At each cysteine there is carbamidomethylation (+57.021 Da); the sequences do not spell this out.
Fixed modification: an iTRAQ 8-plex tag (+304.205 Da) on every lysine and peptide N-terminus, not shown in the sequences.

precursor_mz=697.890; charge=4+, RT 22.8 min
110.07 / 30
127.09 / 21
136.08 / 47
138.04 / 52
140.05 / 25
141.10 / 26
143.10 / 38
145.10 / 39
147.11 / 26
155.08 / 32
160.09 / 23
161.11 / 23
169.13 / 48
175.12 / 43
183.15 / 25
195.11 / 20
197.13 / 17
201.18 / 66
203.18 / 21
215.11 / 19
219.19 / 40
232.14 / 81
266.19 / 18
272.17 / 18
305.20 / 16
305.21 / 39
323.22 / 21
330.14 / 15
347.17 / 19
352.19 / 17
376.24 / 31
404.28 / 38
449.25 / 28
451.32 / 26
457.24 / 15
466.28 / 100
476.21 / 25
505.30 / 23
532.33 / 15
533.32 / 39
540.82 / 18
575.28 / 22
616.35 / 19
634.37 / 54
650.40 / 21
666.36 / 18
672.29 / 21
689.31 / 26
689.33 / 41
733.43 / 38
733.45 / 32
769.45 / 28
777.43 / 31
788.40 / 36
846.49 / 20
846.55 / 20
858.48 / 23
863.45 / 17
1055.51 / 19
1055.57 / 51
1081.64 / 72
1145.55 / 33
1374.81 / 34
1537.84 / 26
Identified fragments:
ion	m/z
immonium Y	136.08
y1	175.12
y2-NH3	215.11
y2	232.14
cleaved tag	305.21
y3-NH3	330.14
y3	347.17
b1	376.24
y4	476.21
b2	505.30
b5-H2O^2	532.33
y5	575.28
y6-NH3	672.29
y6	689.33
b9^2	769.45
y7	788.40
y10	1055.57
b5	1081.64
b8	1374.81
Top hit: AESGKPPVYPVGPLVNVEN(+0.98)GR, 99%
Formula: C111[13C]14H202N32[15N]2O37
Intensity explained: 33%
Bond coverage: 13 of 20
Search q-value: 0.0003
Neutral mass: 2787.531 Da
Order not shown by the fragments: S3-K5, P6-V8, P10-V11, G12-L14

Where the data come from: This sample is of Arachis hypogaea origin. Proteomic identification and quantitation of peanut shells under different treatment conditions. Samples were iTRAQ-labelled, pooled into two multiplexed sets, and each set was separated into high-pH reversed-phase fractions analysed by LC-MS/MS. The protein sample was treated with trypsin for digestion. Mass spectrometer used: TripleTOF 5600.